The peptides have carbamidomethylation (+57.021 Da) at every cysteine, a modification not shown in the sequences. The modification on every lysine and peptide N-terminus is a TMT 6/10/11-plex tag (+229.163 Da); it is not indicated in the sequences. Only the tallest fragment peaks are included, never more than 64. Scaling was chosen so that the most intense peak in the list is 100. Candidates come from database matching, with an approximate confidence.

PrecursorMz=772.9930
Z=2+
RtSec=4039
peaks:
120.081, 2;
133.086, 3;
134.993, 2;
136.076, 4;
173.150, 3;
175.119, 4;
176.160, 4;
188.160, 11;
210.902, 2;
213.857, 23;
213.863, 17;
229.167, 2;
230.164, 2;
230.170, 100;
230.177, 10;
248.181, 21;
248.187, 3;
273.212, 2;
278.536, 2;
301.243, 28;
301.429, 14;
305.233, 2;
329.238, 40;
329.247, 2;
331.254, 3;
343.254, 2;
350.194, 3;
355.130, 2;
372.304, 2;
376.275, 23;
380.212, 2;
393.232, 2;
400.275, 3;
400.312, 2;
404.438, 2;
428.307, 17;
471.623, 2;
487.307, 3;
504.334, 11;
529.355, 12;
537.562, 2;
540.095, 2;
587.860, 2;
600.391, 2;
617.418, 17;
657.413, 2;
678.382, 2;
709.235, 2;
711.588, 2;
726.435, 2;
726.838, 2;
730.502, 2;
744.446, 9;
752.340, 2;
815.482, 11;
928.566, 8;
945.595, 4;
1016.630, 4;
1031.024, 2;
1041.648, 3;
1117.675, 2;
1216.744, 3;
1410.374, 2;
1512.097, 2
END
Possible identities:
1. VVTAGSAILQK, probability 0.99
Mods: only the fixed ones
Formula: C64[13C]8H127N15[15N]2O19
Theoretical neutral mass: 1543.9703 Da
Matched intensity: 62%
Backbone bonds with an ion: 10 of 10
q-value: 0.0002
Observed mass: 1543.971 Da
Peaks accounted for: [(230.170, "tag ion"), (301.243, "a1"), (329.238, "b1"), (376.275, "y1"), (400.312, "a2"), (428.307, "b2"), (487.307, "y2-NH3"), (504.334, "y2"), (529.355, "b3"), (600.391, "b4"), (617.418, "y3"), (657.413, "b5"), (726.435, "b6-H2O"), (730.502, "y4"), (744.446, "b6"), (815.482, "b7"), (928.566, "b8"), (945.595, "y7"), (1016.630, "y8"), (1041.648, "b9"), (1117.675, "y9"), (1216.744, "y10")]

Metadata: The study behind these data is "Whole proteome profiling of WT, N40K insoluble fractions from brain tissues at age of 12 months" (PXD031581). Organism(s): Mus musculus. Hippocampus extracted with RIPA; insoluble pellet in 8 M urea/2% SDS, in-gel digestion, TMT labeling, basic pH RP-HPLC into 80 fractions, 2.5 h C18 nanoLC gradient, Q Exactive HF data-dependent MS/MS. Recorded for this sample: run type: fraction series; material: hippocampus; time: 12 months of age; extract: RIPA-insoluble fraction (8 M urea, 2% SDS); tmt mix: wild type and N40K transgenic; fraction: 28. Enzyme used for proteolysis: trypsin. Fragmentation was carried out by HCD, with Q Exactive HF as the instrument.